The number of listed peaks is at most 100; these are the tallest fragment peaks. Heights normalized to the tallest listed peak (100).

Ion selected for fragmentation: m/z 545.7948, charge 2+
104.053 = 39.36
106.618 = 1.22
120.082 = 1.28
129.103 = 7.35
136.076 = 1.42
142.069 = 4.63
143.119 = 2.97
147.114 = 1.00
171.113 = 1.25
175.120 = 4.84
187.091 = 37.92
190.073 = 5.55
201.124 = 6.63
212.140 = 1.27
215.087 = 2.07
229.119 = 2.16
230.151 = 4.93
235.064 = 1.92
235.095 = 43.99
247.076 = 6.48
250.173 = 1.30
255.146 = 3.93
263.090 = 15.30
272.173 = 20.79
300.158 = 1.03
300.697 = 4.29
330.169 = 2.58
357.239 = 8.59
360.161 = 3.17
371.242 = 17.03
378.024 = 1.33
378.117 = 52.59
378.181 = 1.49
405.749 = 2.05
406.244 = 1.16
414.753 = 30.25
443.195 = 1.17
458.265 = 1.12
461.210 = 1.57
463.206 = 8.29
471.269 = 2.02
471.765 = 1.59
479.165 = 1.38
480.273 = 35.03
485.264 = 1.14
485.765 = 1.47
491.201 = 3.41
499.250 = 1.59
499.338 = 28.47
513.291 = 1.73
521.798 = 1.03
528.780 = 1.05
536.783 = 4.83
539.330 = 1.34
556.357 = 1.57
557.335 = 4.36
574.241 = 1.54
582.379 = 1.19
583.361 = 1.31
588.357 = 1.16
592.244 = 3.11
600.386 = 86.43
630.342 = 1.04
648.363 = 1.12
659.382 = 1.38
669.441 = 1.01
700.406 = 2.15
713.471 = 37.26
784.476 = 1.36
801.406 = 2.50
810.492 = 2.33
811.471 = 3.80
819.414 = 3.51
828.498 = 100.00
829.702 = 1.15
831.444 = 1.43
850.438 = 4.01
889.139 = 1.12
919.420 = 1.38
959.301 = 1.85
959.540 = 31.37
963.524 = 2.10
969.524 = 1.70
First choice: MMDITKVPR 99%
Mods: none
Elemental formula: C46H83N13O13S2
Mass error: +6.9 ppm
Backbone bonds with an ion: 8 of 8
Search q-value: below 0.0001
From protein: Chemotaxis protein CheW (C3Y92_09935, A0A4P6HLF8)
Position in protein: 38-46
Residues whose order the peaks leave open: none
Fragment ions:
828.498 → y7
600.386 → y5
378.117 → b3
235.095 → a2
104.053 → imm(M)
713.471 → y6
480.273 → y8²⁺
959.540 → y8
414.753 → y7²⁺
499.338 → y4
272.173 → y2
371.242 → y3
263.090 → b2
357.239 → y6²⁺
463.206 → a4
201.124 → int DI-CO
247.076 → int MD
230.151 → int TK
175.120 → y1
300.697 → y5²⁺
255.146 → y2-NH3
811.471 → y7-NH3
819.414 → b7
491.201 → b4
360.161 → int MDI
592.244 → b5
330.169 → int DIT
801.406 → b7-H2O
810.492 → y7-H2O
229.119 → int DI
405.749 → y7-H2O²⁺
471.269 → y8-H2O²⁺
471.765 → y8-NH3²⁺
461.210 → int MDIT
574.241 → b5-H2O
583.361 → y5-NH3
250.173 → y4²⁺
212.140 → int TK-H2O
582.379 → y5-H2O
458.265 → int DITK

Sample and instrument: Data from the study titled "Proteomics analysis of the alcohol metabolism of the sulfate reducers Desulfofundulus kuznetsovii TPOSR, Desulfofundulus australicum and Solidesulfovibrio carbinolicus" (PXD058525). Proteins were digested with trypsin. Spectra were acquired by HCD fragmentation; the instrument was Orbitrap Exploris 480.